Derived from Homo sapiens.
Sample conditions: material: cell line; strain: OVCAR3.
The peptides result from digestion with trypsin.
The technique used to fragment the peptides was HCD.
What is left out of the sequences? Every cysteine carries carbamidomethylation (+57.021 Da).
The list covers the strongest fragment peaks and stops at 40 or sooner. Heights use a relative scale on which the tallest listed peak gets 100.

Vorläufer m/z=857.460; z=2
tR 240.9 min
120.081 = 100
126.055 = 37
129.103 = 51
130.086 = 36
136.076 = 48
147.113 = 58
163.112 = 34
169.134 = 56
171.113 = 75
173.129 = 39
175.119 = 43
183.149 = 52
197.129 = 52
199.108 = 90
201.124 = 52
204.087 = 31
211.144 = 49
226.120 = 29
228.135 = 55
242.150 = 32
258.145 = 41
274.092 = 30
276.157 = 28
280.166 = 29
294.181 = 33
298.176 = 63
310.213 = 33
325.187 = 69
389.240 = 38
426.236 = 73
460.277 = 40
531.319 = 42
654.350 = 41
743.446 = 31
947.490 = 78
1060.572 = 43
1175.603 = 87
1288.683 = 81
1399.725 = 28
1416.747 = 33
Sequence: TPVQLDLGDMLAALEK
Confidence: 99%
Close rivals: none found
Modifications: none | Elemental formula: C75H128N18O25S | Backbone bonds with an ion: 11 of 15 | Protein: Selenocysteine insertion sequence-binding protein 2-like (SECISBP2L, Q93073) | Protein positions: 486-501 | Taxon: Homo sapiens
Labelled peaks: [(129.103, "y1-H2O"), (130.086, "y1-NH3"), (147.113, "y1"), (169.134, "PV-CO internal"), (171.113, "a2"), (197.129, "PV internal"), (199.108, "b2"), (228.135, "VQ internal"), (242.150, "QL internal"), (258.145, "y2-H2O"), (276.157, "y2"), (280.166, "b3-H2O"), (298.176, "b3"), (325.187, "PVQ internal"), (389.240, "y3"), (426.236, "b4"), (460.277, "y4"), (531.319, "y5"), (654.350, "b6"), (947.490, "y9"), (1060.572, "y10"), (1175.603, "y11"), (1288.683, "y12"), (1399.725, "y13-NH3"), (1416.747, "y13")]